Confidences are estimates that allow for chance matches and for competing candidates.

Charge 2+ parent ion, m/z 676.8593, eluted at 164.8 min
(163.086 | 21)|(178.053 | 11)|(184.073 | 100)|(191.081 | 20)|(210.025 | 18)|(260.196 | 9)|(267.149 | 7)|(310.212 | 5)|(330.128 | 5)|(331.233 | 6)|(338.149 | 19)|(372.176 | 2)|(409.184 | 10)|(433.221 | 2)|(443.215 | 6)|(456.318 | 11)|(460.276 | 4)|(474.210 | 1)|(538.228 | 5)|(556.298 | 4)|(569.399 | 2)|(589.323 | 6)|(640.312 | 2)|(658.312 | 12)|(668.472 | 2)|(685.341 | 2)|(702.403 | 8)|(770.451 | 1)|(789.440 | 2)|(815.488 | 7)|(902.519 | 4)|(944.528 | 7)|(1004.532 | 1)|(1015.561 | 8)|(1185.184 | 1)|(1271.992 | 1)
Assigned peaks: y2 (260.20) | y3 (331.23) | y4 (460.28) | y5 (589.32) | y6 (702.40) | y7 (815.49) | y8 (944.53) | y9 (1015.56) | b1 (191.08) | b2 (338.15) | b3 (409.18) | b4 (538.23) | a1 (163.09) | int EEA (330.13) | int IEE (372.18) | int IEEA (443.22)
Proposed peptide: (carb)-FFAELIEEAIK
How sure: very likely, 90%
Chemical formula: C64H97N13O19 | Calculated monoisotopic mass: 1351.7024 Da | Precursor error: +1.2 ppm | Backbone bonds with an ion: 9 of 10 | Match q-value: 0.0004 | Protein match: Apolipoprotein B-100 (LOC106571178, A0A1S3M854) | Position in protein: 3103-3113 | Protein's organism: Salmo salar | Order not fixed by the main ion series: I10-K11

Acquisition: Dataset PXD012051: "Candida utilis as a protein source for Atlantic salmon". The sample was obtained from Salmo salar. The sample: material: blood plasma. The protease used was trypsin. Spectra from Q Exactive.